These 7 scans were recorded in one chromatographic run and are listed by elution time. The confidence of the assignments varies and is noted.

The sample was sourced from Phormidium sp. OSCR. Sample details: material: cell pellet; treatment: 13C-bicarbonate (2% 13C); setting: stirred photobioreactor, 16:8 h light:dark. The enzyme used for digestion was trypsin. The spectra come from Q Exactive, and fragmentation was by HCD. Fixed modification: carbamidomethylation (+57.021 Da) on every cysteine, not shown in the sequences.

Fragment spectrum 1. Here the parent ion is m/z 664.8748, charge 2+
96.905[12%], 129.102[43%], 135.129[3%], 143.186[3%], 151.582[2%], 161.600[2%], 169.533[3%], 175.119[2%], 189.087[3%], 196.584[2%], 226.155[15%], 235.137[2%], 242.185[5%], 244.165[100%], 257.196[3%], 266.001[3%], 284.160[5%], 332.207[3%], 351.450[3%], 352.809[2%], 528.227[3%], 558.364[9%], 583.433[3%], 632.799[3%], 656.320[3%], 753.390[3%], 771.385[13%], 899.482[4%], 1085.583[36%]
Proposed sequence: STLKKPDLSDPK
Confidence in the match: 0.90
Formula: C58H101N15O20
Calculated mass: 1327.7347 Da
Marked peaks:
129.102: y1-H2O
189.087: b2
226.155: y2-H2O
242.185: internal-LK
244.165: y2
257.196: internal-KK
284.160: b3-H2O
528.227: internal-PDLSD
558.364: b5
656.320: y6-H2O
771.385: y7
899.482: y8
1085.583: b10

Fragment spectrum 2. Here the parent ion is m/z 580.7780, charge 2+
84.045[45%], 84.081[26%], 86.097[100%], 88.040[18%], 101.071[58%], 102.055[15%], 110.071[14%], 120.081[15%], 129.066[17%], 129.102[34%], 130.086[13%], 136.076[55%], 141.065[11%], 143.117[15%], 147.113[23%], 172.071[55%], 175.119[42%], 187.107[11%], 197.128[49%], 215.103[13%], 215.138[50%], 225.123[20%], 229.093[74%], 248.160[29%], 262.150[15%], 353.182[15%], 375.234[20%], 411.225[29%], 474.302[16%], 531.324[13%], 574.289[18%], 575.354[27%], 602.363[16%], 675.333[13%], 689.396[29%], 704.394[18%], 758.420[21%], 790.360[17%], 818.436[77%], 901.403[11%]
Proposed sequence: QNIANWNDGK as its M+1 isotope
Confidence in the match: 0.25
Competing matches: another sequence or form [0.75]
Marked peaks:
84.045: imm Q-NH3
84.081: imm K-NH3
86.097: imm L/I
88.040: imm D
101.071: a1
129.102: y1-H2O
130.086: y1-NH3
147.113: y1
187.107: y2-NH3

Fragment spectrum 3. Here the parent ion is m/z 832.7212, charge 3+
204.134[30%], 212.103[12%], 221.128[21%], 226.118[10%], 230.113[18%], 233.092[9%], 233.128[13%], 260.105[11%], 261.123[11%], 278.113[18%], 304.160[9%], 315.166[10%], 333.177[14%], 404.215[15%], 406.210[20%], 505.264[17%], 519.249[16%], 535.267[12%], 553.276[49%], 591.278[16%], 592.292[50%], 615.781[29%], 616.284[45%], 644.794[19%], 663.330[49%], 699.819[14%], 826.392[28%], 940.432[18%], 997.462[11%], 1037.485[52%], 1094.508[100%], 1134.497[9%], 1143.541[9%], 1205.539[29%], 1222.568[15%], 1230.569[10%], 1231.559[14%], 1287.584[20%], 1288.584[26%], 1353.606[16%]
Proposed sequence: YNKFPYTTQMQGPNYASTAEGK
Confidence in the match: 0.99
Formula: C111H162N28O36S
Calculated mass: 2495.1427 Da
Marked peaks:
204.134: y2
212.103: internal-PN
230.113: internal-TQ
233.128: internal-PY-CO
260.105: b2-H2O
261.123: internal-PY
278.113: b2
315.166: y3-H2O
333.177: y3
404.215: y4
406.210: b3
505.264: y5
519.249: y10²⁺
535.267: b4-H2O
553.276: b4
591.278: internal-PYTTQ
592.292: y6
663.330: y7
826.392: y8
940.432: y9
1037.485: y10
1094.508: y11
1143.541: b9
1205.539: y12-NH3
1222.568: y12
1353.606: y13

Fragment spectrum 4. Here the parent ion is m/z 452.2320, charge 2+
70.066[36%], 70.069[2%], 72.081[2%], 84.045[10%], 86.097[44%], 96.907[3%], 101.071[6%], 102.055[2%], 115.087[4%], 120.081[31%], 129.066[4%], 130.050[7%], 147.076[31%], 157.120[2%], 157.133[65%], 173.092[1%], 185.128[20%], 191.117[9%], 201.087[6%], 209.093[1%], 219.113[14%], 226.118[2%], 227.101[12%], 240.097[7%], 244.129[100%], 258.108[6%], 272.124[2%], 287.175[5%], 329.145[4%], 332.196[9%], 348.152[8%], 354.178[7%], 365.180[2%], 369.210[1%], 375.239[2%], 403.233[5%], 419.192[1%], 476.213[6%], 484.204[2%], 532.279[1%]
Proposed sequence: ALFAEQPQ
Confidence in the match: 0.99
Formula: C41H62N10O13
Calculated mass: 902.4498 Da
Marked peaks:
70.066: imm P
84.045: imm E-H2O
86.097: imm L/I
101.071: imm Q
102.055: imm E
120.081: imm F
129.066: y1-H2O
130.050: y1-NH3
147.076: y1
157.133: a2
173.092: internal-AE-CO
185.128: b2
191.117: internal-FA-CO
201.087: internal-AE
219.113: internal-FA
226.118: y2-H2O
227.101: y2-NH3
240.097: internal-EQ-H2O
244.129: y2
258.108: internal-EQ
329.145: internal-AEQ
332.196: b3
348.152: internal-FAE
354.178: y3-H2O
375.239: a4
403.233: b4
476.213: internal-FAEQ
484.204: y4-NH3
532.279: b5

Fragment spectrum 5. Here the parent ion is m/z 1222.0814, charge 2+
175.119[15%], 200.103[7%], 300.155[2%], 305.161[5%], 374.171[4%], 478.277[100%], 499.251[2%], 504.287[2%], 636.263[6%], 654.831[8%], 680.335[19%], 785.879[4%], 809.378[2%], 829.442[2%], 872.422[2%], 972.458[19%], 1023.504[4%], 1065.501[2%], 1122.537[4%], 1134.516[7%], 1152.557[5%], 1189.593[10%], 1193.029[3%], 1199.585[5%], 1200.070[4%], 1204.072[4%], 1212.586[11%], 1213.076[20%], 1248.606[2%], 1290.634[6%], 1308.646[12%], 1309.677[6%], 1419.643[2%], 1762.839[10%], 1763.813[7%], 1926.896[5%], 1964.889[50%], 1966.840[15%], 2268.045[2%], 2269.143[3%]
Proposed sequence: AQLGEPFEFDRETLESDGVFR as its M+1 isotope
Confidence in the match: 0.99
Formula: C108H160N28O37
Calculated mass: 2441.1499 Da
Marked peaks:
175.119: y1
200.103: b2
300.155: internal-LGE
305.161: y2-NH3
374.171: internal-EPF
478.277: y4
499.251: b5
636.263: internal-PFEFD
654.831: y11²⁺
680.335: y6
785.879: y13²⁺
809.378: y7
872.422: b8
972.458: y16²⁺
1023.504: y9
1065.501: y18²⁺
1134.516: b10
1152.557: y10
1212.586: p-H2O²⁺
1213.076: p-NH3²⁺
1308.646: y11
1419.643: b12
1762.839: b15
1926.896: y16-NH3
1964.889: b17
2268.045: b20

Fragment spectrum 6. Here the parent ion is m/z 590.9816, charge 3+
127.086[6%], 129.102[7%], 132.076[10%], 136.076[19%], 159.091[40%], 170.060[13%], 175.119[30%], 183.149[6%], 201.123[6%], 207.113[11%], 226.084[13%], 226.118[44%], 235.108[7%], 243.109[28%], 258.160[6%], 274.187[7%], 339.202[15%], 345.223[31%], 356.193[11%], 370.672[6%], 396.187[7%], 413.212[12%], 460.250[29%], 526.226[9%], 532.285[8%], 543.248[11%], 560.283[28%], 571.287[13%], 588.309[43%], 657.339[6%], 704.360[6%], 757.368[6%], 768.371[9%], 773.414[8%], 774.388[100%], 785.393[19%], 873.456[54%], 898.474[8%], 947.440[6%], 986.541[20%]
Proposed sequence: NQLGFPQIVWQN(deam)AVR
Confidence in the match: 0.99
Formula: C81H123N23O22
Calculated mass: 1769.9213 Da
Marked peaks:
159.091: imm W
175.119: y1
226.084: b2-NH3
226.118: internal-PQ
243.109: b2
274.187: y2
339.202: internal-PQI
345.223: y3
356.193: b3
396.187: b4-NH3
413.212: b4
460.250: y4
532.285: a5
560.283: b5
571.287: y5-NH3
588.309: y5
657.339: b6
757.368: y6-NH3
768.371: b7-NH3
774.388: y6
785.393: b7
873.456: y7
898.474: b8
986.541: y8

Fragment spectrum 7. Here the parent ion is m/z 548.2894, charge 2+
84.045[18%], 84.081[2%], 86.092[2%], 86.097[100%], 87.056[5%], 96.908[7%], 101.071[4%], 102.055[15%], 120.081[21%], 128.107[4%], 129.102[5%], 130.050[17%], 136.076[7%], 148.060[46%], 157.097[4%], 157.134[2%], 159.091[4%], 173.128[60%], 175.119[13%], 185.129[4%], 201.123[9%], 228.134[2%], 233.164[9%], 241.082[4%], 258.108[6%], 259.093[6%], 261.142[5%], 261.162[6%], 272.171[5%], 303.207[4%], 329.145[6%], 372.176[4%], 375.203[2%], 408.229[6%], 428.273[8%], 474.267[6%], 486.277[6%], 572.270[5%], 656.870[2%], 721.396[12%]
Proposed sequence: FLFVQEAIE
Confidence in the match: 0.95
Formula: C53H78N10O15
Calculated mass: 1094.5648 Da
Marked peaks:
84.045: imm E-H2O
86.097: imm L/I
101.071: imm Q
102.055: imm E
120.081: imm F
130.050: y1-H2O
148.060: y1
157.134: internal-AI-CO
185.129: internal-AI
228.134: internal-VQ
233.164: a2
258.108: internal-QE
261.142: y2
261.162: b2
329.145: internal-QEA
375.203: internal-FVQ
408.229: b3